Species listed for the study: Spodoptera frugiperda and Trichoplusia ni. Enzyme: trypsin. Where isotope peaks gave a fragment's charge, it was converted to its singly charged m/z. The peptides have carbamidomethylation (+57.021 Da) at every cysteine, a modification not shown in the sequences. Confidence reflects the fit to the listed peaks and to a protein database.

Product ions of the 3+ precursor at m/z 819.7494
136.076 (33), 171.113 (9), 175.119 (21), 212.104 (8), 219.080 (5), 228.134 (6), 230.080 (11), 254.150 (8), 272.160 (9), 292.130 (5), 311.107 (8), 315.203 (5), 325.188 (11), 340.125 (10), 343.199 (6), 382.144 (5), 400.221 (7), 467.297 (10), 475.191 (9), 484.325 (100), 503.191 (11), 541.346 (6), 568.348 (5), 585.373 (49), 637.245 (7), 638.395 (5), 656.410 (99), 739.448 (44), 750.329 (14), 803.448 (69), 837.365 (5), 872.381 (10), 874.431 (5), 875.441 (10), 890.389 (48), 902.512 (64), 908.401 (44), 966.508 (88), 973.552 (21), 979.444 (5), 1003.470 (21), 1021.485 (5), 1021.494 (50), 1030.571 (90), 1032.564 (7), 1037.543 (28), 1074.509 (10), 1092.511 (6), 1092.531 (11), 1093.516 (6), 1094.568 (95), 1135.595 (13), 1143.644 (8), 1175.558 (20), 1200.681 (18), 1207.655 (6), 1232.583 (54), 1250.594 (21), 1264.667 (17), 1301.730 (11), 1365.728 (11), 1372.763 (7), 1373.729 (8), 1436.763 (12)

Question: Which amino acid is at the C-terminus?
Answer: R = arginine.

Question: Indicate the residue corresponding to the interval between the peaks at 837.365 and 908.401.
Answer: The separation is 71.036, consistent with alanine (A) at residue mass 71.037.

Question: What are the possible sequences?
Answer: LGTAYEDSAIATGLGAYM[Oxidation]ATPLVR
Confidence: 99%
Next best: none close

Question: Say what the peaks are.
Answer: 175.119 (y(1) +R), 484.325 (y(4) +PLV), 585.373 (y(5) +T), 656.410 (y(6) +A), 803.448 (y(7) +M[Oxidation]), 966.508 (y(8) +Y), 1037.543 (y(9) +A), 1094.568 (y(10) +G), 1207.655 (y(11) +L), 1264.667 (y(12) +G), 1365.728 (y(13) +T), 1436.763 (y(14) +A), 171.113 (b(2) +LG), 272.160 (b(3) +T), 343.199 (b(4) +A), 750.329 (b(7) +YED), 837.365 (b(8) +S), 908.401 (b(9) +A), 1021.485 (b(10) +I), 1092.511 (b(11) +A), 1250.594 (b(13) +TG), 467.297 (y(4)-NH3), 568.348 (y(5)-NH3), 638.395 (y(6)-H2O), 739.448 (y(7)-CH4SO), 902.512 (y(8)-CH4SO), 973.552 (y(9)-CH4SO), 1030.571 (y(10)-CH4SO), 1200.681 (y(12)-CH4SO), 1301.730 (y(13)-CH4SO), 1372.763 (y(14)-CH4SO), 254.150 (b(3)-H2O), 325.188 (b(4)-H2O), 890.389 (b(9)-H2O), 1003.470 (b(10)-H2O), 1074.509 (b(11)-H2O), 1175.558 (b(12)-H2O), 1232.583 (b(13)-H2O), 315.203 (a(4)), 219.080 (internal-M[Oxidation]A), 228.134 (internal-GLG), 292.130 (internal-GAY), 311.107 (internal-YM[Oxidation]), 382.144 (internal-AYM[Oxidation]), 136.076 (imm Y), 1093.516 (b(11) isotope)

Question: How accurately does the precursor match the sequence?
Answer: The mass error is +0.3 ppm, as the calculated m/z is 819.7492.